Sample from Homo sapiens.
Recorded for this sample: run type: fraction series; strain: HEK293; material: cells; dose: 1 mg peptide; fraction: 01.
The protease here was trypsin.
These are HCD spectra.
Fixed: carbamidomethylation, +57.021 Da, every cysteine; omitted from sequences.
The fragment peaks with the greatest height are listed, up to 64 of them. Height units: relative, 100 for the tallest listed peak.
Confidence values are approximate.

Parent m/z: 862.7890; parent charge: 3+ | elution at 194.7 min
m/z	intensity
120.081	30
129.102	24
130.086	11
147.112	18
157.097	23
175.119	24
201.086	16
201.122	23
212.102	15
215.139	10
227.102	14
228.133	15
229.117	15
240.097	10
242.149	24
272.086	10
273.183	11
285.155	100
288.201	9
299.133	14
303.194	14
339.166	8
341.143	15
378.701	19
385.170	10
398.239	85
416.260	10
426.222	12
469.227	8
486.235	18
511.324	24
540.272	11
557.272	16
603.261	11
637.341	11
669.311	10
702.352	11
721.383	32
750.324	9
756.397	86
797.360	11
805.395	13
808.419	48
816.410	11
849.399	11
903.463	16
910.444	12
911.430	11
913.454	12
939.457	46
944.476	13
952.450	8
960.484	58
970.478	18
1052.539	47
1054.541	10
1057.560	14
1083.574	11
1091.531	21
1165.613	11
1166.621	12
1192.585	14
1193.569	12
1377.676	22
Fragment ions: 147.11 y1 +K, 721.38 y6, 808.42 y7 +S, 939.46 y8 +M, 1052.54 y9 +L, 1165.61 y10 +I, 157.10 b1 +[Carbamyl]-L, 285.16 b2 +Q, 398.24 b3 +L, 511.32 b4 +L, 130.09 y1-NH3, 129.10 a1, 299.13 SPN internal, 341.14 NPE internal, 469.23 PEIE internal, 669.31 PEIEAE internal, 1166.62 y10 13C
Top hit: [Carbamyl]-LQLLNPEIEAEQILMSPNSYIK (90%)
Chemical formula: C115H188N28O37S; Monoisotopic mass: 2585.3411 Da; Precursor mass error: +1.6 ppm; Protein: Nuclear pore membrane glycoprotein 210 (NUP210, Q8TEM1); Location: 1286-1307